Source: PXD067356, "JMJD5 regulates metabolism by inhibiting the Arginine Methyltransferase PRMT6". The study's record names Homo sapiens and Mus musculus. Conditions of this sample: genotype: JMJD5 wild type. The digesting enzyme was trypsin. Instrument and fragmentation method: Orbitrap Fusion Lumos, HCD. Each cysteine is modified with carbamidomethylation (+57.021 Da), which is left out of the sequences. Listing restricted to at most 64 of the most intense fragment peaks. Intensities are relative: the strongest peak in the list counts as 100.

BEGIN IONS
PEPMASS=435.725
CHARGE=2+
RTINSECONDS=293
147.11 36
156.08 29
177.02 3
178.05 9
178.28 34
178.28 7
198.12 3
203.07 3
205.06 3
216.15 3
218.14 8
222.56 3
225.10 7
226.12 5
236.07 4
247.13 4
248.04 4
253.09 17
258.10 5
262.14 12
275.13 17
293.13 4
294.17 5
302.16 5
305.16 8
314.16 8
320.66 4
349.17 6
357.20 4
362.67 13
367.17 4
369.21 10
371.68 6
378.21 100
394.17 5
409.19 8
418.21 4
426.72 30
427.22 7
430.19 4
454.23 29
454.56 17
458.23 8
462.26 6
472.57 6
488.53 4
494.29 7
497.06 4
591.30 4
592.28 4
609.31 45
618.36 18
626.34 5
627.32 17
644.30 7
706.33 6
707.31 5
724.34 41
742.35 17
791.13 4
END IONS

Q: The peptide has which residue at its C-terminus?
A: Lysine (K).

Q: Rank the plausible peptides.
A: DHRLSDK
Probability correct: 99%
Other possibilities: none close

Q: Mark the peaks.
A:
147.11: y1
262.14: y2
349.17: y3
462.26: y4
618.36: y5
378.21: y6++
253.09: b2
409.19: b3
609.31: b5
305.16: b5++
724.34: b6
362.67: b6++
369.21: y6-H2O++
591.30: b5-H2O
592.28: b5-NH3
706.33: b6-H2O
707.31: b6-NH3
225.10: a2
426.72: p-H2O++
427.22: p-NH3++
294.17: internal HR
494.29: internal HRLS

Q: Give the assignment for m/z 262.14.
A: Peak at m/z 262.14, assigned y2: the last 2 residues (DK), charge 1+.

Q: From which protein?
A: Eukaryotic translation initiation factor 4E transporter (EIF4ENIF1, Q9NRA8, Homo sapiens), residues 169 to 175 (shared; other genes: 1).

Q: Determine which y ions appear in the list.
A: y1, y2, y3, y4, y5 and y6.